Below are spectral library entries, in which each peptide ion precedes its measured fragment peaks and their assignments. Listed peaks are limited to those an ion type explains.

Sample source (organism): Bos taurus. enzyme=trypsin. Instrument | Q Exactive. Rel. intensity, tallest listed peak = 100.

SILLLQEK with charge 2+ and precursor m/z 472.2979
129.103 25 y1-H2O
147.114 7 y1
173.129 100 a2
199.181 12 IL-CO internal
201.124 38 b2
227.176 12 IL internal
314.209 7 b3
386.205 6 y3-H2O
404.215 8 y3
517.301 21 y4
630.384 22 y5
743.469 46 y6
Posterior probability: 95%

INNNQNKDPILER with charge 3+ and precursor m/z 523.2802
101.072 10 Imm-Q
102.056 11 Imm-E
175.120 43 y1
200.140 11 a2
211.109 10 b2-NH3
228.135 28 b2
304.163 11 y2
417.247 42 y3
530.331 13 y4
627.385 100 y5
719.360 15 y12-NH3++
727.873 31 y12++
742.412 25 y6
984.549 17 y8
Posterior probability: 99%

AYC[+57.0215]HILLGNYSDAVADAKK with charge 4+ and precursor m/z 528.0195
110.072 5 Imm-H
129.103 23 y1-H2O
136.076 100 Imm-Y
143.119 12 LG-CO internal
147.114 7 y1
171.114 7 LG internal
172.072 8 GN internal
200.140 7 AK internal
207.114 29 a2
235.109 4 b2
274.105 4 SDA internal
275.209 7 y2
285.157 6 LGN internal
298.098 6 C[+57.0215]H internal
346.246 14 y3
411.183 6 C[+57.0215]HI internal
452.742 4 y9++
461.274 12 y4
504.204 4 a4
524.267 4 C[+57.0215]HIL internal
532.200 12 b4
532.311 45 y5
534.275 4 y10++
617.289 6 a5
619.806 7 y12++
631.380 20 y6
645.284 20 b5
702.417 17 y7
758.368 23 b6
817.444 27 y8
871.453 9 b7
904.477 24 y9
928.473 6 b8
1042.517 9 b9
1067.540 6 y10
Posterior probability: 99%

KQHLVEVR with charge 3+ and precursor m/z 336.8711
110.072 100 Imm-H
175.120 54 y1
201.124 89 VE-CO internal
229.119 11 VE internal
240.135 10 b2-NH3
251.152 6 HL internal
257.161 12 b2
274.188 54 y2
359.205 11 b6-H2O++
377.195 33 b3-NH3
394.221 25 b3
403.232 79 y3
490.279 15 b4-NH3
502.300 62 y4
507.306 10 b4
615.385 17 y5
Posterior probability: 99%

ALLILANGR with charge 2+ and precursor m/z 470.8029
157.134 42 a2
175.120 12 y1
185.129 53 b2
199.181 40 LL-CO internal
227.176 18 LL internal
298.214 42 b3
346.185 8 y3
417.222 38 y4
530.307 100 y5
643.391 58 y6
756.475 46 y7
Posterior probability: 99%